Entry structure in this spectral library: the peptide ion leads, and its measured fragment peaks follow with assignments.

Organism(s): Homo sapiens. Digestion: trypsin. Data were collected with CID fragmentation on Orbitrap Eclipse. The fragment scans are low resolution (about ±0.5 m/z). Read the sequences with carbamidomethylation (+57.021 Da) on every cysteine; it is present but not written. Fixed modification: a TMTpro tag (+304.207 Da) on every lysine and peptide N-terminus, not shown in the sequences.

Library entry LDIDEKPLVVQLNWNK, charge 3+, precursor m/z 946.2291
451.33 13 y(1)
522.28 19
548.37 18 y(2)-NH3
565.38 16 y(2)
661.73 42 b(6)++
685.53 100
747.46 14
751.41 20 y(3)
761.43 23 b(4)
762.47 13 b(4) 13C
767.07 22 b(8)++
790.44 45
816.56 61 b(9)++
830.09 18
844.11 68
853.07 20
865.79 60 b(10)++ or y(4)
866.62 21
890.62 17 b(5)
895.39 16
910.39 19
914.48 14
919.09 41
919.77 20
923.66 25
924.81 60
925.76 13
928.47 13
930.01 35 b(11)++
978.59 13 y(5)
986.48 26 b(12)++
987.15 15
1038.54 25 y(12)++
1039.28 17
1043.60 28 b(13)++
1044.69 22
1045.48 22
1070.11 18
1101.61 29
1106.61 15 y(6)
1136.61 21 b(14)++
1144.76 20
1152.54 24 y(14)++
1193.87 18 b(15)++
1197.71 14
1205.60 21 y(7)
1206.65 14 y(7) 13C
1209.81 21
1304.43 19
1330.47 13
1331.44 13
1338.56 45
1339.55 29
1340.46 43
1341.56 47
1342.19 18
1369.83 32
1370.74 13
1487.81 13
1488.66 14
1514.91 13 y(10)
1730.99 14 b(10)
1735.91 16
1736.88 13
Est. probability: 0.99

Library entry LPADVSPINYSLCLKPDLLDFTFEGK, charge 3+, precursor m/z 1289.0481
418.25 17 b(1)
508.30 6 y(2)
701.39 22 b(4)
702.38 5 b(4) 13C
784.53 5 y(4)
800.47 9 b(5)
885.46 8 y(5)
887.45 16 b(6)
1009.74 15 y(12)++
1032.50 22 y(6)
1033.48 9 y(6) 13C
1126.86 9
1132.13 5
1140.79 100 b(15)++
1141.74 28
1146.20 10 y(14)++
1147.35 12
1148.48 5
1150.57 7
1202.89 7 y(15)++
1211.65 6 b(9)
1212.63 4 b(9) 13C
1213.30 5
1218.66 7
1246.44 21 y(16)++ or b(17)++
1247.21 22
1260.41 6
1327.91 6 y(17)++
1360.00 5 b(19)++
1373.69 18 y(9)
1374.62 15
1375.75 7
1385.00 8 y(18)++
1417.46 24 b(20)++
1418.27 5
1461.84 5 b(11)
1490.02 18 y(20)++
1490.95 10
1533.06 10 y(21)++ or b(22)-NH3++
1533.92 14
1541.87 5
1574.86 6 b(12)
1583.08 30 y(22)++
1583.95 17
1585.77 68 y(11)
1586.77 46 y(11) 13C
1587.78 16
1640.95 7
1679.55 14 b(24)++
1680.25 7
1716.33 5
1724.69 85 y(25)++
1725.51 35
1734.90 5 b(13)
1818.95 9
1847.79 8 b(14)
1852.65 12
1853.61 21
1854.61 18
1855.91 49
1856.82 11
1862.84 11
1863.85 8
1864.79 5
Est. probability: 0.99